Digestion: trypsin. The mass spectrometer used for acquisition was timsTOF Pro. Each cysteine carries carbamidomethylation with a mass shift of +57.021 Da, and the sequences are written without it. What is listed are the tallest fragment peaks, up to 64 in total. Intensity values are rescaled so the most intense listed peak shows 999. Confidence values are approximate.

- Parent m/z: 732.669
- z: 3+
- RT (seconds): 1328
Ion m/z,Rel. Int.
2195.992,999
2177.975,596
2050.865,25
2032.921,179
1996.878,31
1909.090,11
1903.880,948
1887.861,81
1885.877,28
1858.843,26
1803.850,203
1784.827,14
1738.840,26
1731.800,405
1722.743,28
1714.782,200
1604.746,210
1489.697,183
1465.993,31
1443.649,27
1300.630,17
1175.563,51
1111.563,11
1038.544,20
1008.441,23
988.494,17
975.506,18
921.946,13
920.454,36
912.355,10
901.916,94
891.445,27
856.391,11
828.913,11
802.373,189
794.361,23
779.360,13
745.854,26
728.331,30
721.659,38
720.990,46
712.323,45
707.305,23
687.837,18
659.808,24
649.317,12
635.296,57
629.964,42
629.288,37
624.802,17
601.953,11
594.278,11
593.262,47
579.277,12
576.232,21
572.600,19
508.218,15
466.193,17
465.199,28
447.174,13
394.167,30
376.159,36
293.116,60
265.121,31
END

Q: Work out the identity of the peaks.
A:
m/z 649.317: y5
m/z 891.445: y7 +LE
m/z 1175.563: y9 +HF
m/z 687.837: y12^2+ +GAA
m/z 1489.697: y13 +N[Deamidated]
m/z 802.373: y14^2+ +N
m/z 1731.800: y15 +Q
m/z 901.916: y16^2+ +A
m/z 1903.880: y17 +T
m/z 635.296: y17^3+
m/z 2032.921: y18 +E
m/z 293.116: b2 +YE
m/z 394.167: b3 +T
m/z 465.199: b4 +A
m/z 593.262: b5 +Q
m/z 707.305: b6 +N
m/z 579.277: y9-H2O^2+
m/z 1300.630: y11-NH3
m/z 1714.782: y15-NH3
m/z 1738.840: y16-CH4SO
m/z 1784.827: y16-H2O
m/z 1885.877: y17-H2O
m/z 1008.441: y18-NH3^2+
m/z 376.159: b3-H2O
m/z 576.232: b5-NH3
m/z 265.121: a2
m/z 2195.992: precursor

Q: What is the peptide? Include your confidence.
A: YETAQNN[Deamidated]GAAHFLEHM[Oxidation]AFK (90%); alternatively YETAQNN[Deamidated]GAAHFLEH[Oxidation]MAFK (5%)
The site of the modification is ambiguous.